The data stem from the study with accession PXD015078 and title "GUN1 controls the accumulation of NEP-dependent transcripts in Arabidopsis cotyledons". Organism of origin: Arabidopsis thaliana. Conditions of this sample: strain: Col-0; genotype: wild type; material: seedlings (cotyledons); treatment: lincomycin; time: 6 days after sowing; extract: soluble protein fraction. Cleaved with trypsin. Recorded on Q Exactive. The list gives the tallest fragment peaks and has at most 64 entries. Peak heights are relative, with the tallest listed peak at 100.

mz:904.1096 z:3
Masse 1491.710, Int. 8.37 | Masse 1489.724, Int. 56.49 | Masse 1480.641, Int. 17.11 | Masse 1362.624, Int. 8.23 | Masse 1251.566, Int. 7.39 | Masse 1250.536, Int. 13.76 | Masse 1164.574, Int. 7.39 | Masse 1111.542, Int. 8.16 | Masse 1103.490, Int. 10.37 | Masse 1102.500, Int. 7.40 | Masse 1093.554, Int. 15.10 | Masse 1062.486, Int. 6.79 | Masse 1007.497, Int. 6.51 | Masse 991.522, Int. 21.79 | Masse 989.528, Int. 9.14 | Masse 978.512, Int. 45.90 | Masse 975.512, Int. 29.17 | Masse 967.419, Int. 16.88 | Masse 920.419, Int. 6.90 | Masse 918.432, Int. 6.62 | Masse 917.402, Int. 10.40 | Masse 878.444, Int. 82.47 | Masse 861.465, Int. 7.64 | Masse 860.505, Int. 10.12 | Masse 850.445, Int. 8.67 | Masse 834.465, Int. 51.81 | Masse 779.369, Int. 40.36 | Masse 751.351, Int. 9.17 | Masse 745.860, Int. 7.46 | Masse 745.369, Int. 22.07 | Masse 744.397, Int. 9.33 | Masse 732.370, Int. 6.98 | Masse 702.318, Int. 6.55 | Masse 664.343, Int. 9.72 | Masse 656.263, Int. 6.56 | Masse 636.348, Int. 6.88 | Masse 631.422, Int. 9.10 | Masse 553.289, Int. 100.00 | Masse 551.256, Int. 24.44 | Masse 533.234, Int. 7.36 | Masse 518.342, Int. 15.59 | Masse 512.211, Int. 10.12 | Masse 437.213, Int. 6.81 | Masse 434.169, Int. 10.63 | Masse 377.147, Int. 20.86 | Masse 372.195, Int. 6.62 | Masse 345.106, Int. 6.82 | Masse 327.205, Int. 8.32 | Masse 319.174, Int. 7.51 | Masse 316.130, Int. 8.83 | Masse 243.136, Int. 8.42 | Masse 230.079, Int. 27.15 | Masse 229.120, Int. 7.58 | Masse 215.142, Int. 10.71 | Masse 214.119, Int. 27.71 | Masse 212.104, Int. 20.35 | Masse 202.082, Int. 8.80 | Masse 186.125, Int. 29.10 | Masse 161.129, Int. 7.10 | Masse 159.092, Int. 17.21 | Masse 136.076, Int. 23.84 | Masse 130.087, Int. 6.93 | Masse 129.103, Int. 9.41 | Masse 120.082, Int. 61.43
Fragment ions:
y3 +GSR	319.174
y5 +PH	553.289
y8 +PAI	834.465
y10 +GS	978.512
y11 +D	1093.554
y12 +A	1164.574
y15 +PNN	1489.724
y15++	745.369
b2 +ND	230.079
b3 +F	377.147
b4 +G	434.169
b5 +V	533.234
a2	202.082
internal PN	212.104
internal EI-CO	215.142
internal EI	243.136
internal WE	316.130
internal PNNAD	512.211
F immonium	120.082
W immonium	159.092
Best hit: NDFGVWEIFLPNNADGSPAIPHGSR
Posterior probability: 0.90
Molecular formula: C122H176N34O37
Precursor mass error: +4.9 ppm
Share of listed intensity explained: 46%
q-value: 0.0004
Order not fixed by the main ion series: N1-D2, W6-L10, P11-N13, G16-S17, P18-I20, P21-H22, G23-R25